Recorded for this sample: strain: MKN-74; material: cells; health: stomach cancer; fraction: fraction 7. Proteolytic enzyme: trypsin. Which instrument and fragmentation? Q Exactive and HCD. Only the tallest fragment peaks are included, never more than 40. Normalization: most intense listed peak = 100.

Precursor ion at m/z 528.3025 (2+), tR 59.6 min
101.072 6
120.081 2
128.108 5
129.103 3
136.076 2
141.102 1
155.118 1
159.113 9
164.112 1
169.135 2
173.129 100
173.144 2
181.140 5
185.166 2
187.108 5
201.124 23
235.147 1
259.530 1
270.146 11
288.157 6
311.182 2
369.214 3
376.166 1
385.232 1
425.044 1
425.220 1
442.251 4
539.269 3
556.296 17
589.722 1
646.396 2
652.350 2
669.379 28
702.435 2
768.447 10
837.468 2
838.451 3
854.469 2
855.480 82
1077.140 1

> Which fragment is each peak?
* 181.140 = y(1) +R(+6)
* 385.232 = y(3) +GF
* 442.251 = y(4) +G
* 556.296 = y(5) +N
* 669.379 = y(6) +L
* 768.447 = y(7) +V
* 855.480 = y(8) +S
* 201.124 = b(2) +TV
* 288.157 = b(3) +S
* 164.112 = y(1)-NH3
* 311.182 = y(2)-NH3
* 539.269 = y(5)-NH3
* 652.350 = y(6)-NH3
* 837.468 = y(8)-H2O
* 838.451 = y(8)-NH3
* 270.146 = b(3)-H2O
* 369.214 = b(4)-H2O
* 173.129 = a(2)
* 159.113 = int(VS-CO)
* 187.108 = int(VS)
* 376.166 = int(NGGF)
* 120.081 = immonium F

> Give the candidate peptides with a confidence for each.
{"TVSVLNGGFR(+6)": "99%"}

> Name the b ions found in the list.
b2 and b3.